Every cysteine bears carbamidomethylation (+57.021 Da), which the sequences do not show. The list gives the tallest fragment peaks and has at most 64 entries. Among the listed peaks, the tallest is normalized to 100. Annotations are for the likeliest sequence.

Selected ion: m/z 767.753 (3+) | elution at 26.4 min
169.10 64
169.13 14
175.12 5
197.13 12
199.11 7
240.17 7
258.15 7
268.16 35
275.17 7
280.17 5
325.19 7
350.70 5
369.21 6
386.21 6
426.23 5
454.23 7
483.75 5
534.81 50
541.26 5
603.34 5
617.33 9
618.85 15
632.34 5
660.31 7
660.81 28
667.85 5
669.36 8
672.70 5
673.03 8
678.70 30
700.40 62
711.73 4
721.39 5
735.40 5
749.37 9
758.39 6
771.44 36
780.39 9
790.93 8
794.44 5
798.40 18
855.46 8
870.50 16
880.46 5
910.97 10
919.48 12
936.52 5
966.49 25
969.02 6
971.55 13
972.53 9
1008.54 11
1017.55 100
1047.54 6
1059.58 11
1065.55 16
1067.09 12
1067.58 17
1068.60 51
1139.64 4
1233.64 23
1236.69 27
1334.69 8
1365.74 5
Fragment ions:
275.17 → y2 +QK
700.40 → y6
350.70 → y6++
771.44 → y7 +A
870.50 → y8 +V
971.55 → y9 +T
1068.60 → y10 +P
534.81 → y10++
1139.64 → y11 +A
1236.69 → y12 +P
618.85 → y12++
1365.74 → y13 +E
790.93 → y15++ +SK
855.46 → y16++ +E
919.48 → y17++ +Q
969.02 → y18++ +V
1017.55 → y19++ +P
678.70 → y19+++
1067.09 → y20++ +V
711.73 → y20+++
169.10 → b2 +AP
268.16 → b3 +V
721.39 → b7
936.52 → b9 +SK
1065.55 → b10 +E
1233.64 → b12 +PA
617.33 → b12++
258.15 → y2-NH3
910.97 → y17-NH3++
1008.54 → y19-H2O++
1047.54 → b10-H2O
240.17 → a3
169.13 → PV-CO internal
197.13 → PV internal
199.11 → PT internal
325.19 → PVQ internal
369.21 → APTV internal
426.23 → KEPA internal
454.23 → PVQE internal
541.26 → PVQES internal
669.36 → PVQESK internal
1067.58 → y20++ isotope
Candidate: APVPVQESKEPAPTVAPAKEQK (high, 99%)
Share of listed intensity explained: 80%; Cleavages seen: 15 of 21; Precursor neutral mass: 2300.237 Da; Residues the ladder does not order: A1-P2, S8-K9, P17-E20, Q21-K22

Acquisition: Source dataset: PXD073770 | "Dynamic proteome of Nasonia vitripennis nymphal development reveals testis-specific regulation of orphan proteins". The sample originates from Nasonia vitripennis. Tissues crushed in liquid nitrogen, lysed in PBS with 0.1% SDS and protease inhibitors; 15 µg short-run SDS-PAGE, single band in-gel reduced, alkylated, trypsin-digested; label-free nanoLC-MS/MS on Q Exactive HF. The proteins had been digested by trypsin. Instrument of acquisition: Q Exactive HF.